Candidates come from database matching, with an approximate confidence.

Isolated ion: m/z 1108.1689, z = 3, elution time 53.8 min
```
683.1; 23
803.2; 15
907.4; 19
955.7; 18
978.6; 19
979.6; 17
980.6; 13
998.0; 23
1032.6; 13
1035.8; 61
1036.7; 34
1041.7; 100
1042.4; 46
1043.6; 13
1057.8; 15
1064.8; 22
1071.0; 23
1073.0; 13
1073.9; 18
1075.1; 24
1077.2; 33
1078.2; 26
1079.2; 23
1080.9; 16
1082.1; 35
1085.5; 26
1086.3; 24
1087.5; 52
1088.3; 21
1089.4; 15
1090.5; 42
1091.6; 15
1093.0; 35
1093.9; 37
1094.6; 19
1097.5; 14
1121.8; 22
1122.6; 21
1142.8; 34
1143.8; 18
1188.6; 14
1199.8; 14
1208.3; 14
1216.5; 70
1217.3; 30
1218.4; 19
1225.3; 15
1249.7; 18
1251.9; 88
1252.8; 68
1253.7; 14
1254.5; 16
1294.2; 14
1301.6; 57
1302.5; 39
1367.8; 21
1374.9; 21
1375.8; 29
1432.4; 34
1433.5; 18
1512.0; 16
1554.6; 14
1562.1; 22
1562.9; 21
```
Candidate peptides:
  TVMENFVAFVDKC[+57.0215]C[+57.0215]AADDKE[+14.0157]AC[+57.0215]FAVEGPK, probability 50%
  TVMENFVAFVDKC[+57.0215]C[+57.0215]AADD[+14.0157]KEAC[+57.0215]FAVEGPK, probability 15%
  TVMENFVAFVDKC[+57.0215]C[+57.0215]AADDK[+14.0157]EAC[+57.0215]FAVEGPK, probability 15%
  TVMENFVAFVDKC[+57.0215]C[+57.0215]AAD[+14.0157]DKEAC[+57.0215]FAVEGPK, probability 10%
  something else, probability 10%
The peaks do not settle the modification site.
Protein match: Albumin (ALB, P02769)
Location: 569-597
Taxon: Bos taurus
Measured neutral mass: 3321.485 Da
Explained peaks, taking the likeliest candidate: y8 907.4, y9 978.6, y11 1249.7, y18(2+) 1035.8, y19(2+) 1093.0, y20(2+) 1142.8, y21(2+) 1216.5, y22(2+) 1251.9, y23(2+) 1301.6, y24(2+) 1374.9, y26(3+) 998.0, y27(2+) 1562.1, y27(3+) 1041.7, b26(2+) 1512.0

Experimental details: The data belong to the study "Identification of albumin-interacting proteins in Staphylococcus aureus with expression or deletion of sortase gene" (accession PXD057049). The sample analysed here came from Staphylococcus aureus. Sample details: genotype: srtA deletion; treatment: albumin bait; extract: albumin pull-down. The digestion used trypsin. For these measurements the instrument was LTQ Orbitrap Elite and fragmentation was done by CID. Fragments were measured at unit resolution, so match them within 0.5 m/z.